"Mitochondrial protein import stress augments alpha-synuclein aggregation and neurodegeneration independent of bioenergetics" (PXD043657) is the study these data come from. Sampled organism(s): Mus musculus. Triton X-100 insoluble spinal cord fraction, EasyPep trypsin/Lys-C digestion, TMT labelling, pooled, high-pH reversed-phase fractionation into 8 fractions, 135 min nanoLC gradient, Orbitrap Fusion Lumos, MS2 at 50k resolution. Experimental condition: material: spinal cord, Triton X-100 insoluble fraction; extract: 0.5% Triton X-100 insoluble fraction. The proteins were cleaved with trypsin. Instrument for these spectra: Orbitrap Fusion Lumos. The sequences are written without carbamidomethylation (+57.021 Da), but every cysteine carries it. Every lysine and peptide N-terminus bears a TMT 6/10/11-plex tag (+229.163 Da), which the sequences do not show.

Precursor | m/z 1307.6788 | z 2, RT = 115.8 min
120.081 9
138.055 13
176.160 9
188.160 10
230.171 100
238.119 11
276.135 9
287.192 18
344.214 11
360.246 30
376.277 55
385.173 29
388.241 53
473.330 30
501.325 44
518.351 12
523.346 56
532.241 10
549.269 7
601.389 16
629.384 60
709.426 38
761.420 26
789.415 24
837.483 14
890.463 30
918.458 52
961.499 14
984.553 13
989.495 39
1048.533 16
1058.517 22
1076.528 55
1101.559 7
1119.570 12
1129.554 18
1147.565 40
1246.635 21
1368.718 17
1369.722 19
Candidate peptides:
1. GTLQCEASAVPSAEFQWFK	99%
Mods: only the fixed ones | Chemical formula: C113[13C]8H182N26[15N]2O34S | Calculated monoisotopic mass: 2613.3303 Da | Mass error: +4.9 ppm | Intensity explained: 93% | Cleavages seen: 15 of 18 | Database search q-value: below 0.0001 | From protein: Neurotrimin (Ntm, Q99PJ0) | Neutral mass: 2613.343 Da
Ions assigned:
120.081 9 imm F
138.055 13 ?
176.160 9 ?
188.160 10 ?
230.171 100 cleaved tag
238.119 11 ?
276.135 9 internal-FQ
287.192 18 b1
344.214 11 ?
360.246 30 a2
376.277 55 y1
385.173 29 internal-PSAE
388.241 53 b2
473.330 30 a3
501.325 44 b3
518.351 12 ?
523.346 56 y2
532.241 10 internal-PSAEF
549.269 7 ?
601.389 16 a4
629.384 60 b4
709.426 38 y3
761.420 26 a5
789.415 24 b5
837.483 14 y4
890.463 30 a6
918.458 52 b6
961.499 14 a7
984.553 13 y5
989.495 39 b7
1048.533 16 a8
1058.517 22 b8-H2O
1076.528 55 b8
1101.559 7 ?
1119.570 12 a9
1129.554 18 b9-H2O
1147.565 40 b9
1246.635 21 b10
1368.718 17 y9
1369.722 19 y9 isotope